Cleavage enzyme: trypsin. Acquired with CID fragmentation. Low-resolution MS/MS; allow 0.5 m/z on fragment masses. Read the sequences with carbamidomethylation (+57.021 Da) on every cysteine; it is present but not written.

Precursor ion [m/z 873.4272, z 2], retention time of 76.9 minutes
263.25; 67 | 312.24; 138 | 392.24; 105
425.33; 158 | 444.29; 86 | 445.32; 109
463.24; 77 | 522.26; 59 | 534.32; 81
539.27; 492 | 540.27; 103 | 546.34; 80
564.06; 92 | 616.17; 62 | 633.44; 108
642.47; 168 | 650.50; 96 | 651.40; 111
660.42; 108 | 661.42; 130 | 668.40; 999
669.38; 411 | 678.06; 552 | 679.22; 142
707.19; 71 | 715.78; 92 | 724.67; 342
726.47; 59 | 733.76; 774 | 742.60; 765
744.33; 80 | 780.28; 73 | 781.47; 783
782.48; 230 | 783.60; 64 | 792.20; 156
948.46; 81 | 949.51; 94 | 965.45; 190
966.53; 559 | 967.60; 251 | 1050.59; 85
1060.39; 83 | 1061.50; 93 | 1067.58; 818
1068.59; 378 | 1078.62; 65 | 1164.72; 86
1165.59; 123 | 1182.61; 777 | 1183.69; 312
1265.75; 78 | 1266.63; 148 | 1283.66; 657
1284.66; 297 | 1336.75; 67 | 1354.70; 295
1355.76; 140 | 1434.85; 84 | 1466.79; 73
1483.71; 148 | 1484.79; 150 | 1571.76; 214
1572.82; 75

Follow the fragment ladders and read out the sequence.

The 2+ precursor at m/z 873.4272 corresponds to a neutral mass of 1744.840 Da.

y fragments, read from the C-terminus, starting with one water and one proton (19.018):
y2 312.24: +293.22 = possibly H + R (order not shown)
y3 425.33: +113.09 = L/I
y4 539.27: +113.94 = N
y5 668.40: +129.13 = E
y6 781.47: +113.07 = L/I
y8 966.53: +185.06 = possibly A + N, or G + K/Q (order not shown)
y9 1067.58: +101.05 = T
y10 1182.61: +115.03 = D
y11 1283.66: +101.05 = T
y12 1354.70: +71.04 = A
y13 1483.71: +129.01 = E
Remainder from the last y ion to MH+: 262.14 = possibly D + F, or D + M(+15.99), or M + M, or V + Y (order not shown)

b ladder, read from the N-terminal end, beginning with a proton (1.007):
b2 263.25: +262.24 = possibly D + F, or D + M(+15.99), or M + M, or V + Y (order not shown)
b3 392.24: +128.99 = E
b4 463.24: +71.00 = A
b(n) 780.28: +317.04 = possibly M + W (order not shown)
b(n) 965.45: +185.17 = possibly A + N, or G + K/Q (order not shown)
b(n) 1078.62: +113.17 = L/I
b(n) 1434.85: +356.23 = an unassigned stretch
b(n) 1571.76: +136.91 = H
From the final b ion to the full peptide (MH+, water subtracted): 156.08 = R

Partial sequence: [262.24 Da]EATDT[185.17 Da]LENLHR. L = Leu or Ile.

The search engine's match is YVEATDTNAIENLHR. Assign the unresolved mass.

- YV: calculated 262.132, observed 262.24
- NA: calculated 185.080, observed 185.17
Calculated mass 1744.838 Da; observed 1744.840 Da.

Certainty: 99%
Peak identities: b2 263.25, y2 312.24, b3 392.24, y3 425.33, b4-H2O 445.32, b4 463.24, y4-NH3 522.26, y9^2 534.32, y4 539.27, y4 M+1 540.27, b5-H2O 546.34, y11-H2O^2 633.44, y11^2 642.47, a6 or y5-NH3 651.40, b6-H2O 661.42, y5 668.40, y5 M+1 669.38, y12^2 678.06, y13^2 742.60, b7 780.28, y6 781.47, y6 M+1 782.48, y14^2 792.20, b9-NH3 948.46, y8-NH3 949.51, b9 965.45, y8 966.53, y8 M+1 967.60, y9-NH3 1050.59, b10-NH3 1061.50, y9 1067.58, y9 M+1 1068.59, b10 1078.62, y10-NH3 1165.59, y10 1182.61, y10 M+1 1183.69, y11-H2O 1265.75, y11-NH3 1266.63, y11 1283.66, y11 M+1 1284.66, y12-H2O 1336.75, y12 1354.70, y12 M+1 1355.76, b13 1434.85, y13-NH3 1466.79, y13 1483.71, y13 M+1 1484.79, b14 1571.76, b14 M+1 1572.82